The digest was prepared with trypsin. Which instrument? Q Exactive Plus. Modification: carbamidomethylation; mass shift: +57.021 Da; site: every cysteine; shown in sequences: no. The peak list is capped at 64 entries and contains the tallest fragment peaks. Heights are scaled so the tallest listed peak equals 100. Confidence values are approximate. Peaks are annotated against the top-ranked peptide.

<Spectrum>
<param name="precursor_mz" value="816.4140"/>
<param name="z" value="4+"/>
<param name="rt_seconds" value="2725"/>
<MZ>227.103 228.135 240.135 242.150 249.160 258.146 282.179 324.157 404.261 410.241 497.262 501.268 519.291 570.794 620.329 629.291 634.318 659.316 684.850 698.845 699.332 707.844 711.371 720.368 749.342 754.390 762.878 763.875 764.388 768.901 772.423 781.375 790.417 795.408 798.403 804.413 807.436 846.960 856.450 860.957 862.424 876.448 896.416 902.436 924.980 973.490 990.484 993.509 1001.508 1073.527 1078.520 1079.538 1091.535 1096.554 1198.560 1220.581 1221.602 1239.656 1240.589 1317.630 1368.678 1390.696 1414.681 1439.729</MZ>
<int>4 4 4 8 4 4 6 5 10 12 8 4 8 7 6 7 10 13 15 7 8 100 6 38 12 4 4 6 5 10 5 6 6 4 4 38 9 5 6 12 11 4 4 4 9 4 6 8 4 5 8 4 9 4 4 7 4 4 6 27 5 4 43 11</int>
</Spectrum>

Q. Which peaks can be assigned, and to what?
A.
y3+	404.261
y4+	519.291
y5+	634.318
y6+	749.342
y7+	862.424
y8+	990.484
y9+	1091.535
y10+	1220.581
y11+	1317.630
y11++	659.316
y12+	1414.681
y12++	707.844
b5+	501.268
b8+	856.450
b9+	993.509
b9++	497.262
b10++	570.794
b11+	1239.656
b11++	620.329
b12+	1368.678
b12++	684.850
b13+	1439.729
b13++	720.368
b14++	768.901
b15++	804.413
b16++	860.957
b17++	924.980
y9-H2O+	1073.527
y12-H2O++	698.845
y12-NH3++	699.332
y13-H2O++	762.878
b13-H2O++	711.371
b15-H2O++	795.408
int(PE)	227.103
int(APA)	240.135
int(QL)	242.150
int(LSG)	258.146
int(PAL)	282.179
int(PPE)	324.157
int(PALQ)	410.241

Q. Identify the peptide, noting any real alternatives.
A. KLSGDNQLHFVEAPALQPPETQIDDDTKR
Match confidence: 99%

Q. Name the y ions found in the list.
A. y3, y4, y5, y6, y7, y8, y9, y10, y11 and y12.

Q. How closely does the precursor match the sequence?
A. The deviation from the calculated m/z of 816.4139 is +0.1 ppm.